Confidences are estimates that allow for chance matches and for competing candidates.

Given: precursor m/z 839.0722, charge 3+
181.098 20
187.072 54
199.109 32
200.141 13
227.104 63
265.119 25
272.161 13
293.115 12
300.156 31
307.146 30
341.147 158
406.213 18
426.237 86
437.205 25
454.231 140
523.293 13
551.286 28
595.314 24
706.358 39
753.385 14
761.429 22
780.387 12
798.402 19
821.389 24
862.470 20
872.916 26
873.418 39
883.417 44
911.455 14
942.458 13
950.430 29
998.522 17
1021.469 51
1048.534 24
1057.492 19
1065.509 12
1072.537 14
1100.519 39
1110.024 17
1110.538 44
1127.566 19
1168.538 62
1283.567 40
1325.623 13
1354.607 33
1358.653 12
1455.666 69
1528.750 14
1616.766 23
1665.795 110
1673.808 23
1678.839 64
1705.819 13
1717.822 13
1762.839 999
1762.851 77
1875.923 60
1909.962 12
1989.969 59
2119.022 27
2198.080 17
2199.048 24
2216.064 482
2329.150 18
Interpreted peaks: 1762.839: y15, 2216.064: y19, 341.147: int. PEN, 454.231: int. IPEN, 1665.795: y14, 1455.666: y12, 227.104: int. PE, 1168.538: y9, 1875.923: y16, 1989.969: y17, 187.072: b2, 1021.469: y8, 1283.567: y10, 873.418: y15-NH3²⁺, 706.358: y5, 1354.607: y11, 199.109: int. PE-CO, 300.156: b3, 307.146: y2, 950.430: y7, 551.286: int. PENLP, 2119.022: y18, 872.916: y15-H2O²⁺, 2199.048: y19-NH3, 821.389: y6, 595.314: int. PPLTAD, 406.213: y3, 2329.150: y20, 2198.080: y19-H2O, 753.385: b7, 272.161: a3
Assignment: DAIPENLPPLTADFAEDK(+57.02)DVC(+57.02)K
ID confidence: about even, 60%
Competing matches: DAIPENLPPLTADFAEDKD(+57.02)VC(+57.02)K [less likely, 10%]
Measured neutral mass: 2514.195 Da

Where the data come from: The sample was prepared from Homo sapiens. The enzyme used for digestion was trypsin. These spectra were measured on Orbitrap Exploris 480. Peaks come from MaxQuant's processed lists, in which most multiply charged fragments are given as 1+.